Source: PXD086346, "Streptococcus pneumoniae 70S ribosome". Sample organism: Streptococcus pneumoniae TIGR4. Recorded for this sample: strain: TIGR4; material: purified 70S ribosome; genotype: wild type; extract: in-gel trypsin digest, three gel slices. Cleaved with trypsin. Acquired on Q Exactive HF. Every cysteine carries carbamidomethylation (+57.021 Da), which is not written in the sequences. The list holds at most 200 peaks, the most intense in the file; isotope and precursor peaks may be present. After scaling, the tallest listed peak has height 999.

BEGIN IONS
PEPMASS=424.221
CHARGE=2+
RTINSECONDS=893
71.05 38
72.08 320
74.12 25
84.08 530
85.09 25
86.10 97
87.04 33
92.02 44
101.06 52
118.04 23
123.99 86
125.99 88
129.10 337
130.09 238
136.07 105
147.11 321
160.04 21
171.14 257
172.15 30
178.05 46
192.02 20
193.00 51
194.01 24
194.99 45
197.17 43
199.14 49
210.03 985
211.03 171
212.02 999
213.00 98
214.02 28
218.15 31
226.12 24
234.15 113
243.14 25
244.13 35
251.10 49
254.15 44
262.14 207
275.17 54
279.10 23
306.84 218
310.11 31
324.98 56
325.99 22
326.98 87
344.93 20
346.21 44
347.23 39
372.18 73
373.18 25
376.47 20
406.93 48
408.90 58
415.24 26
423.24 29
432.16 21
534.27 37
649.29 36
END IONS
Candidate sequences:
* VVDGMAGAK	very likely
Chemical formula: C35H62N10O12S | Calculated monoisotopic mass: 846.4269 Da | Explained intensity: 27% | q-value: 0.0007 | Precursor neutral mass: 846.427 Da
Peak identities: 72.08 is imm(V) | 84.08 is imm(K-NH3) | 85.09 is imm(K-NH3)+i | 129.10 is y1-H2O | 147.11 is y1 | 199.14 is b2 | 218.15 is y2 | 275.17 is y3 | 346.21 is y4 | 534.27 is y6 | 649.29 is y7